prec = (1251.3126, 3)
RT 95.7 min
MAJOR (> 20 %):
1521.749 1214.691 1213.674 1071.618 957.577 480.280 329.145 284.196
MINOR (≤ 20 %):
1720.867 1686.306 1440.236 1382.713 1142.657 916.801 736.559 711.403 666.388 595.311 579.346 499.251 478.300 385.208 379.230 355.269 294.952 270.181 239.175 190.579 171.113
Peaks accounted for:
480.280 y4
579.346 y5
957.577 y9
1071.618 y10
1142.657 y11
171.113 b2
284.196 b3
711.403 b7
595.311 b6-NH3
270.181 int(GLV)
329.145 int(VND)
379.230 int(PPLA)
385.208 int(AAEI)
478.300 int(PPLAV)
Possible peptides:
- IGLVNDVYDDADQTLAAAHATAAEIAANPPLAVYGIK (high)
Modifications: none | Calculated monoisotopic mass: 3750.9105 Da | Precursor error: +1.5 ppm | Explained intensity: 63% | Bonds covered: 8 of 36 | Neutral mass: 3750.916 Da | Residues whose order the peaks leave open: I1-G2, V4-V7, Y8-A26, P29-A32, Y34-K37

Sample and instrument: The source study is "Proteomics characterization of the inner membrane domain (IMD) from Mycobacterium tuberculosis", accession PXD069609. The material is from Mycobacterium tuberculosis TBR27. Sample details: material: inner membrane domain fraction; medium: Middlebrook 7H9 with OADC. Digested with trypsin. The instrument was Q Exactive.